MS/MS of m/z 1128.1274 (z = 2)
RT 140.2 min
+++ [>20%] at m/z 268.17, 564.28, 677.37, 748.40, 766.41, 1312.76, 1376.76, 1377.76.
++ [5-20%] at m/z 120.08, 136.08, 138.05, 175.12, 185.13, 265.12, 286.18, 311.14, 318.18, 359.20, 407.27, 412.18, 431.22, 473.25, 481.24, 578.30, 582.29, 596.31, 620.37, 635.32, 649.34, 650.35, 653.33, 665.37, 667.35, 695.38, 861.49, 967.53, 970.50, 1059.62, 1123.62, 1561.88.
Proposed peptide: ALTYFVALPGVGVSM[+15.9949]LNVFLK (high, 99%)
PTMs: oxidation on M15
Mass error: -1.5 ppm
Explained intensity: 74%
Backbone bonds with an ion: 9 of 20
Source protein: Cytochrome c oxidase subunit 6A1, mitochondrial (Cox6a1, P43024)
Residues: 42-62
Taxon: Mus musculus
Measured neutral mass: 2254.240 Da
Order not fixed by the main ion series: A1-L2, Y4-F5, P9-V11, G12-V13, S14-V18, F19-K21
Peak assignments: y3 +FLK 407.27, y8 967.53, y10 +GV 1123.62, y13 +PGV 1376.76, b2 +AL 185.13, b3 +T 286.18, b5 +YF 596.31, b6 +V 695.38, b7 +A 766.41, y10-CH4SO 1059.62, y13-CH4SO 1312.76, b3-H2O 268.17, b5-H2O 578.30, b6-H2O 677.37, b7-H2O 748.40, b8-H2O 861.49, int. TY 265.12, int. YF 311.14, int. FVA 318.18, int. TYF 412.18, int. YFVA 481.24, imm F 120.08, imm Y 136.08, y13 isotope 1377.76

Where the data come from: Species sampled: Mus musculus. Sample details: genotype: wild type; material: lung; extract: integral membrane fraction (carbonate-extracted); time: adult. Digestion protease: trypsin.